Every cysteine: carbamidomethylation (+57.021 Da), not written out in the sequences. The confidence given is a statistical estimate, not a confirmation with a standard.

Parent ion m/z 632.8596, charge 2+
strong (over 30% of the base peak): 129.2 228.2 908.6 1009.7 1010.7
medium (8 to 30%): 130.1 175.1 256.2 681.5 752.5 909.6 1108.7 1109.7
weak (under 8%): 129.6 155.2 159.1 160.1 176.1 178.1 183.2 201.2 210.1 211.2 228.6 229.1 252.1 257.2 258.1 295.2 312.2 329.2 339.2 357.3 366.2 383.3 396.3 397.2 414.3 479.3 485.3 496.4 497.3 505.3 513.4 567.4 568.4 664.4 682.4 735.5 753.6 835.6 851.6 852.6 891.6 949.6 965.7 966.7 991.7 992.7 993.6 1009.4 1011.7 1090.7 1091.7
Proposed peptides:
#1 KVEGVYTNARK, 0.80
#2 RVATTAPAAPGPR, 0.15
More than one peptide fits the precursor and some of the fragments.
Peak labels for the leading candidate:
m/z 752.5: y6
m/z 851.6: y7
m/z 908.6: y8
m/z 228.2: b2
m/z 414.3: b4
m/z 513.4: b5
m/z 129.2: y1-H2O
m/z 735.5: y6-NH3
m/z 396.3: b4-H2O
m/z 496.4: b5-NH3
m/z 497.3: b5-NH3 13C
m/z 753.6: y6 13C
m/z 852.6: y7 13C
m/z 909.6: y8 13C

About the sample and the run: Digest: trypsin. Fragmentation | HCD. Fragment m/z values are accurate only to about 0.5.